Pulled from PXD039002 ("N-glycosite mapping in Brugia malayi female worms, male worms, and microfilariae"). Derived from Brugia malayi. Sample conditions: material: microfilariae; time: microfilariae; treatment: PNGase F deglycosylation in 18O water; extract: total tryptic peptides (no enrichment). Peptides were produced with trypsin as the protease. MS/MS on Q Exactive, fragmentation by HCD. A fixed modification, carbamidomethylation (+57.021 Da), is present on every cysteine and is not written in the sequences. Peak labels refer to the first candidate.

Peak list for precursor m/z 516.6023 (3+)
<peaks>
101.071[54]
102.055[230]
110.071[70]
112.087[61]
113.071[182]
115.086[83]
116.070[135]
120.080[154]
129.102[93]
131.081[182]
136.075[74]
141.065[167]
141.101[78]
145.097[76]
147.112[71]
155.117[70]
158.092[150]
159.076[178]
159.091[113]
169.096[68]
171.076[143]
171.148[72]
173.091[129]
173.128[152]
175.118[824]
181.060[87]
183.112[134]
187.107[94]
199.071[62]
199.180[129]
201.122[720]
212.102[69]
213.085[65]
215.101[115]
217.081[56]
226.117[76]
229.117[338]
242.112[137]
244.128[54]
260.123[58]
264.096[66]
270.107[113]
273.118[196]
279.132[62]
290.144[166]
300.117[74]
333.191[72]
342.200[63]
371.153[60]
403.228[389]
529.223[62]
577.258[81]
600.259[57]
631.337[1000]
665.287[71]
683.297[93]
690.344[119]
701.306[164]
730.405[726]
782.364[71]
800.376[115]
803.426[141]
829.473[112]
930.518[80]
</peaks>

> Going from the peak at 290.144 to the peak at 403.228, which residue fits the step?
Spacing 113.084 -> leucine or isoleucine (L/I), residue mass 113.084.

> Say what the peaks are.
- y1+ +R, 175.118
- y2+ +D, 290.144
- y3+ +I, 403.228
- y5+ +DL, 631.337
- y6+ +V, 730.405
- y7+ +V, 829.473
- y8+ +T, 930.518
- b2+ +GT, 159.076
- y1-NH3+, 158.092
- y2-NH3+, 273.118
- b2-H2O+, 141.065
- b3-H2O+, 270.107
- b6-H2O+, 529.223
- b7-H2O+, 600.259
- b8-H2O+, 701.306
- b9-H2O+, 800.376
- a2+, 131.081
- a3+, 260.123
- int TA-CO, 145.097
- int TA, 173.091
- int TV-CO, 173.128
- int TV-H2O, 183.112
- int VD-CO, 187.107
- int ES-H2O, 199.071
- int TV, 201.122
- int VD, 215.101
- int ES, 217.081
- int TAA-H2O, 226.117
- int DL, 229.117
- int TAA, 244.128
- int DLI, 342.200
- E immonium, 102.055
- R-NH3 immonium, 112.087

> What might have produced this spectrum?
GTESTAATVVDLIDR (confidence 0.99)

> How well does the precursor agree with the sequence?
Computed m/z 516.6019, giving +0.8 ppm error.

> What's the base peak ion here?
Peak m/z 631.337 -> y5+: the last 5 residues (DLIDR), charge 1+.

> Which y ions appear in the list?
y1, y2, y3, y5, y6, y7 and y8.